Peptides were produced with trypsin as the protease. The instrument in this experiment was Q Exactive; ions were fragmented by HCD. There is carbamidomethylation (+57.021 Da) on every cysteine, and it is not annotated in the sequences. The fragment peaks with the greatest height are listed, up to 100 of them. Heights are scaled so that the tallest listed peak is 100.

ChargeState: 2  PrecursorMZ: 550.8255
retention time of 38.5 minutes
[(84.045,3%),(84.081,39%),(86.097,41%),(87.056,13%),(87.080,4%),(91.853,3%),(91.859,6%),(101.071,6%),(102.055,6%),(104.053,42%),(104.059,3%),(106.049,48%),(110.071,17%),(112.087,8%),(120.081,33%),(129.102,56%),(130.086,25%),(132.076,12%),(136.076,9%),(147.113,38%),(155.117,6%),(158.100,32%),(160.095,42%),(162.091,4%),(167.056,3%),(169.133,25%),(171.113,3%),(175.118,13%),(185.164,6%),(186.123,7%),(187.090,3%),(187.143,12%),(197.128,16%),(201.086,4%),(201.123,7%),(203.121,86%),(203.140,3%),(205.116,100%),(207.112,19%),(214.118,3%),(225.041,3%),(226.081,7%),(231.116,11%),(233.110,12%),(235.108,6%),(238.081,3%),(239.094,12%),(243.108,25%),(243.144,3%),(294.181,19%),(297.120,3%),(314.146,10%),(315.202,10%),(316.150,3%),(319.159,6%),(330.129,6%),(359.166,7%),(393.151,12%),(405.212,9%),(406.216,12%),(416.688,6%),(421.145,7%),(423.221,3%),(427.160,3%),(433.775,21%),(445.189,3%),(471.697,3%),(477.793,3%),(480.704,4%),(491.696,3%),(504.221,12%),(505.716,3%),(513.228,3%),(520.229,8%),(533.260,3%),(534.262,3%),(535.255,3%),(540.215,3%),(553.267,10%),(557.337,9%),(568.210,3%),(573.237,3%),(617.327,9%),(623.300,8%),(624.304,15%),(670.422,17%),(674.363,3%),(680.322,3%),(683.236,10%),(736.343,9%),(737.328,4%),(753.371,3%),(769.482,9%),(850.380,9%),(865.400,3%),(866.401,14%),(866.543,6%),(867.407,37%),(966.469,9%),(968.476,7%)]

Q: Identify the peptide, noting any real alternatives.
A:
#1 FSPVINKPAK | almost certain

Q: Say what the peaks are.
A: [(147.113, "y1"), (315.202, "y3"), (557.337, "y5"), (670.422, "y6"), (866.543, "y8"), (433.775, "y8^2"), (235.108, "b2"), (129.102, "y1-18"), (130.086, "y1-17"), (201.123, "y2-17"), (314.146, "b3-18"), (207.112, "a2"), (84.081, "imm K-17"), (86.097, "imm L/I"), (87.056, "imm N"), (120.081, "imm F")]

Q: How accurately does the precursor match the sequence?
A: Expected m/z 550.8268; deviation -2.3 ppm.

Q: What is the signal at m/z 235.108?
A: Ion: b2. m/z: 235.108. Corresponds to the first 2 residues (FS), charge 1+.

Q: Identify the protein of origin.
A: Ribosome maturation protein SDO1 (SDO1, Q07953), residues 142 to 151.